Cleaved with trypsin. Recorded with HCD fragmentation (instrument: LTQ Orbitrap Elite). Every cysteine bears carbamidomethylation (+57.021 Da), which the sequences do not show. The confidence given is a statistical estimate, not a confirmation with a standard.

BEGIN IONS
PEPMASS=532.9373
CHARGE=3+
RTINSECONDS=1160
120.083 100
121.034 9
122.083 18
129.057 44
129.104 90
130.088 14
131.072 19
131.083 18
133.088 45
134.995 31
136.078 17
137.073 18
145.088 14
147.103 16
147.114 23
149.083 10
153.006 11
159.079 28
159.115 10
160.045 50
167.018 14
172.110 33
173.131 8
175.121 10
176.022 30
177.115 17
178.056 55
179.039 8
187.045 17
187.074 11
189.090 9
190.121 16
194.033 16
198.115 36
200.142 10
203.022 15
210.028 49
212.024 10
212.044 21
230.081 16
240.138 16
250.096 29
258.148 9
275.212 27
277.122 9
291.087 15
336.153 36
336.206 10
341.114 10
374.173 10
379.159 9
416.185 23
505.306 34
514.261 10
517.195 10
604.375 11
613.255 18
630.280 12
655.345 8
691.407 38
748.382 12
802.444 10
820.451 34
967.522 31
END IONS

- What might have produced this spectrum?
  TGEDNLFESVTEKK (90%)

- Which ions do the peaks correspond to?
  * 120.083 = imm F
* 129.104 = y1-H2O
* 130.088 = y1-NH3
* 131.083 = a2
* 147.114 = y1
* 159.079 = b2
* 275.212 = y2
* 505.306 = y4
* 517.195 = b5
* 604.375 = y5
* 613.255 = b6-NH3
* 630.280 = b6
* 655.345 = y11++
* 691.407 = y6
* 748.382 = y13++
* 802.444 = y7-H2O
* 820.451 = y7
* 967.522 = y8

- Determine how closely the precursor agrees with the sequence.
  The expected m/z is 532.9299, making the error +13.9 ppm.

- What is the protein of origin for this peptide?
  Meiosis-specific coiled-coil domain-containing protein MEIOC (Meioc, A2AG06), residues 574 to 587.

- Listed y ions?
  y1, y2, y4, y5, y6, y7, y8, y11 and y13.